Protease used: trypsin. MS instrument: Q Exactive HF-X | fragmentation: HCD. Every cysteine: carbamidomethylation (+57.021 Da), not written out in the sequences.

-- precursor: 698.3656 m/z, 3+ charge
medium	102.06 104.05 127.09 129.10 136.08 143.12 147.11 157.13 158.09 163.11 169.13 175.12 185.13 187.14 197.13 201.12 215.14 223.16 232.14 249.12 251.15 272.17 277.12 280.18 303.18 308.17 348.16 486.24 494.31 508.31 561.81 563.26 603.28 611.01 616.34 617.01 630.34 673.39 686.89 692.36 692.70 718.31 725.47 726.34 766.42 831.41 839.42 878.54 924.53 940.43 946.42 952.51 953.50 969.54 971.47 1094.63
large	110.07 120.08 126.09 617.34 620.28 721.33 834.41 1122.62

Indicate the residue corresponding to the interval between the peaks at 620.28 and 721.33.
For a gap of 101.05, the match is threonine (T), with residue mass 101.05.

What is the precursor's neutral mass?
2092.075 Da, found by subtracting 1.00728 from the m/z and multiplying the difference by 3.

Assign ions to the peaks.
mz,ion
175.12,y1
232.14,y2
563.26,y5
620.28,y6
721.33,y7
834.41,y8
971.47,y9
486.24,y9++
617.01,y16+++
726.34,b6
839.42,b7
952.51,b8
1122.62,b9
561.81,b9++
630.34,b10++
686.89,b11++
158.09,y1-NH3
102.06,a1
692.36,precursor-H2O+++
692.70,precursor-NH3+++
187.14,internal LT-CO
197.13,internal LT-H2O
215.14,internal LT
223.16,internal HL-CO
251.15,internal HL
280.18,internal K(+42.01)H-CO
308.17,internal K(+42.01)H
104.05,imm M
110.07,imm H
126.09,imm K(ac)-NH3
143.12,imm K(ac)
617.34,y16+++ 13C

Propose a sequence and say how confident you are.
  EDVRPELLK(+42.01)HLTGMAEGR | 99%